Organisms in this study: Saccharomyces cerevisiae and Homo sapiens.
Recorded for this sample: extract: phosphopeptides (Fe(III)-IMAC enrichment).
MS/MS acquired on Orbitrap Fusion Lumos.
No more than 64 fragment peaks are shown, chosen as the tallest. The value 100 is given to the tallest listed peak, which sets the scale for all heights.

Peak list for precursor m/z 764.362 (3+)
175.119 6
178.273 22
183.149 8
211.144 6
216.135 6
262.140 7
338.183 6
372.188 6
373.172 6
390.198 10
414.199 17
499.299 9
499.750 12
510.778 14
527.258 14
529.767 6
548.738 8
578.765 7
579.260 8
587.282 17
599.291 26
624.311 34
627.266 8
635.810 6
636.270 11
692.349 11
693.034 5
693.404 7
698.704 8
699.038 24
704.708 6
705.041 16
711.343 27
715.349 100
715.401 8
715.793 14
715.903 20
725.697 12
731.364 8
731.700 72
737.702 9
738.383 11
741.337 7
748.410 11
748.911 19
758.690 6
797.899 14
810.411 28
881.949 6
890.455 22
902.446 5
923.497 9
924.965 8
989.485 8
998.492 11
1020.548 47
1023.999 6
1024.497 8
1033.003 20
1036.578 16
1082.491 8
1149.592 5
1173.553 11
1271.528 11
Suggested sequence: KSES(+79.97)PFRETEPLVSPHQDK
Match probability: 98%
Modifications: phosphorylation on S4
Calculated mass: 2290.0631 Da
Explained intensity: 52%
Peak annotations: 183.149 int PL-CO, 211.144 int PL, 216.135 b_2+, 262.140 y_2+, 372.188 y_3-H2O+, 373.172 y_3-NH3+, 390.198 y_3+, 414.199 b_4-H3PO4+, 510.778 y_9++, 527.258 y_4+, 587.282 b_10-H3PO4++, 624.311 y_5+, 627.266 b_10-H2O++, 635.810 b_11-H3PO4++, 636.270 b_10++, 692.349 b_12-H3PO4++, 711.343 y_6+, 731.700 p-H3PO4+++, 741.337 b_12++, 758.690 p-NH3+++, 810.411 y_7+, 881.949 y_15-NH3++, 890.455 y_15++, 923.497 y_8+, 924.965 y_16-H3PO4++, 989.485 y_17-H3PO4++, 1020.548 y_9+, 1023.999 b_18-H3PO4++, 1024.497 b_18-H3PO4++ M+1, 1033.003 y_18-H3PO4++, 1149.592 y_10+, 1173.553 b_10-H3PO4+, 1271.528 b_10+